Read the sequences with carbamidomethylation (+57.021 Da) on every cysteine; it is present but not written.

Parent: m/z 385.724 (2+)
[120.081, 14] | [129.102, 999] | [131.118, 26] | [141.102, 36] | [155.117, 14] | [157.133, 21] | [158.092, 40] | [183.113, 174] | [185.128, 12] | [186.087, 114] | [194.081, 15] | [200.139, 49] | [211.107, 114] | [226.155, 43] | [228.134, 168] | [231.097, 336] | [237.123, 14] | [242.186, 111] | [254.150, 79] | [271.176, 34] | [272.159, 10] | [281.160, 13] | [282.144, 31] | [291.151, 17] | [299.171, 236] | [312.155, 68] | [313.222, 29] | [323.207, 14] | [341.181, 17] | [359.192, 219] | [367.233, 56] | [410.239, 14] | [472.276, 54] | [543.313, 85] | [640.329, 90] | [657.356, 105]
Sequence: LNALKPD
Estimated probability: 99%
Runners-up: n/a
Elemental formula: C34H59N9O11; Theoretical neutral mass: 769.4334 Da
What each peak is:
- internal AL-CO, 157.133
- internal NA-CO, 158.092
- internal AL, 185.128
- internal NA, 186.087
- a2, 200.139
- b2-NH3, 211.107
- internal KP, 226.155
- b2, 228.134
- y2, 231.097
- internal LK, 242.186
- a3, 271.176
- y5++, 272.159
- b3-H2O, 281.160
- b3-NH3, 282.144
- b3, 299.171
- internal ALK, 313.222
- y3-H2O, 341.181
- y3, 359.192
- y4, 472.276
- y5, 543.313
- y6-NH3, 640.329
- y6, 657.356

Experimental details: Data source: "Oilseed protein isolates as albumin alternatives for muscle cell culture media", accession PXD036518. Experimental condition: organism: Glycine max; material: soybean protein isolate; extract: alkaline extraction, acid precipitation, soluble at pH 7.2, ultrafiltration 3 kDa. Digestion protease: trypsin. Instrument used: Orbitrap Exploris 480. Fragmentation used: HCD.